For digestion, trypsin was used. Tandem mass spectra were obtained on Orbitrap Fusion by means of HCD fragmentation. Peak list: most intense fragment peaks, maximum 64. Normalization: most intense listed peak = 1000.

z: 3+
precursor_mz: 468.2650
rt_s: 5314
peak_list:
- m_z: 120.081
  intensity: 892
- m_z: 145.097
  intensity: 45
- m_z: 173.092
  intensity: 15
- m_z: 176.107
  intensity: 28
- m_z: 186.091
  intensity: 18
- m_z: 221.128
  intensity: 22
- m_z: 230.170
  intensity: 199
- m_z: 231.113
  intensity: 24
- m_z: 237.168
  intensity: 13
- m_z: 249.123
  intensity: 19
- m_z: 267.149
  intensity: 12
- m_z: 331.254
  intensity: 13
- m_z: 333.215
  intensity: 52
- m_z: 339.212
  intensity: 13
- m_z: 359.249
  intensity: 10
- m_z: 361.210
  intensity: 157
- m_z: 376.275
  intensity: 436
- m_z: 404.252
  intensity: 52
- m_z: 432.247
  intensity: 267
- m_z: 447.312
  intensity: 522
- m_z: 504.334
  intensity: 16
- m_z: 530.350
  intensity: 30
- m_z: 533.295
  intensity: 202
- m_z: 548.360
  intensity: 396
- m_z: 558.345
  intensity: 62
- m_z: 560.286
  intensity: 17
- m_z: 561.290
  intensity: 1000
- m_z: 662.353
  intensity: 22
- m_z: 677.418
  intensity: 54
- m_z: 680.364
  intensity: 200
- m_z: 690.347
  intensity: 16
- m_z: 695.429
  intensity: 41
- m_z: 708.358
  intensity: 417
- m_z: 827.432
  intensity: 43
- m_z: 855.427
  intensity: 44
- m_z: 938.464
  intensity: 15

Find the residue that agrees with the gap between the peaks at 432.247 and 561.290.
Taking the difference yields 129.043, in agreement with glutamate (E), residue mass 129.043.

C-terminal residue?
Lysine [K].

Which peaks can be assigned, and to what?
m/z 120.08: imm F
m/z 145.10: internal TA-CO
m/z 173.09: internal TA
m/z 221.13: internal FT-CO
m/z 230.17: tag ion
m/z 231.11: internal FT-H2O
m/z 249.12: internal FT
m/z 333.22: a1+
m/z 339.21: y4-H2O++
m/z 359.25: y1-NH3+
m/z 361.21: b1+
m/z 376.28: y1+
m/z 404.25: a2+
m/z 432.25: b2+
m/z 447.31: y2+
m/z 530.35: y3-H2O+
m/z 533.30: a3+
m/z 548.36: y3+
m/z 561.29: b3+
m/z 677.42: y4-H2O+
m/z 680.36: a4+
m/z 690.35: b4-H2O+
m/z 695.43: y4+
m/z 708.36: b4+
m/z 827.43: a5+
m/z 855.43: b5+
m/z 938.46: b6-H2O+

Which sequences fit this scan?
(tmt)-MAEFFTAK(tmt) (0.99)